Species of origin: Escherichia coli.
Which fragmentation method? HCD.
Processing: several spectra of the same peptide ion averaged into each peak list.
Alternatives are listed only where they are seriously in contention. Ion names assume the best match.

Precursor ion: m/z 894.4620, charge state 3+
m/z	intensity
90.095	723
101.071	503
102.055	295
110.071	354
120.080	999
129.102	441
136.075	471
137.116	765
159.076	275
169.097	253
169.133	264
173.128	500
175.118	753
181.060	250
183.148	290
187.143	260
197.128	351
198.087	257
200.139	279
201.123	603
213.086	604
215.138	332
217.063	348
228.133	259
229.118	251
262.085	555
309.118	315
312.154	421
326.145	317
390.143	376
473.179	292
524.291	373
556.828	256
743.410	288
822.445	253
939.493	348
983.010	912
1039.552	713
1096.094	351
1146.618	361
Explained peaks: {"175.118": "y1 +R", "556.828": "y10(2+)", "743.410": "y13(2+) +PFE", "822.445": "y15(2+) +GT", "939.493": "y17(2+) +SF", "983.010": "y18(2+) +S", "1039.552": "y19(2+) +L", "1096.094": "y20(2+) +L", "1146.618": "y21(2+) +T", "262.085": "b2 +M(+15.99)N", "390.143": "b3 +Q", "198.087": "b2-CH4SO", "326.145": "b3-CH4SO", "473.179": "b4-H2O", "101.071": "imm. Q", "102.055": "imm. E", "120.080": "imm. F"}
Leading candidate: M(+15.99)NQTLLSSFGTPFERVENALAALR (probable, 90%)
Modified residues: oxidation on M1
Calculated mass: 2680.3643 Da
Bond coverage: 10 of 23
Source protein: 3,4-dihydroxy-2-butanone 4-phosphate synthase (ribB, P0A7J0)